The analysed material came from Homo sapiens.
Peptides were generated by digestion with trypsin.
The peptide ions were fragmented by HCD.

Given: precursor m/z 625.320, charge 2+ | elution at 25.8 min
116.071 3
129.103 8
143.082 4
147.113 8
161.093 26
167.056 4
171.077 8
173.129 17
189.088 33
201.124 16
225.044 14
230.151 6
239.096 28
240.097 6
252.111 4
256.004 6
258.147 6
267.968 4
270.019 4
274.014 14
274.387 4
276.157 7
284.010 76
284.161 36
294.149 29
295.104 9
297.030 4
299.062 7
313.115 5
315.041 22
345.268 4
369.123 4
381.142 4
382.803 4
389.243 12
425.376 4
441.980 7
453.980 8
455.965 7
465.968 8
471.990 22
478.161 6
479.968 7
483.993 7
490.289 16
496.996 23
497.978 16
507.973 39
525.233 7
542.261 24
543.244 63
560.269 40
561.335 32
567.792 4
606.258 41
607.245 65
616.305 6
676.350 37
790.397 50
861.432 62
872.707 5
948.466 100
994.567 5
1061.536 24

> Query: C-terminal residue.
K (lysine).

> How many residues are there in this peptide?
A total of 12 residues.

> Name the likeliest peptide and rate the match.
  TSLSANN[+0.9840]ATLEK (95%)

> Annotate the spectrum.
[(948.47, "y9"), (861.43, "y8"), (790.40, "y7"), (676.35, "y6"), (284.16, "b3-H2O"), (189.09, "b2"), (161.09, "a2"), (490.29, "y4"), (389.24, "y3"), (171.08, "b2-H2O"), (147.11, "y1"), (129.10, "y1-H2O"), (276.16, "y2"), (258.15, "y2-H2O")]

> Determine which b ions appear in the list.
b2.

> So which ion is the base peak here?
mz=948.466; ion=y9; description=the last 9 residues (SANNATLEK), charge 1+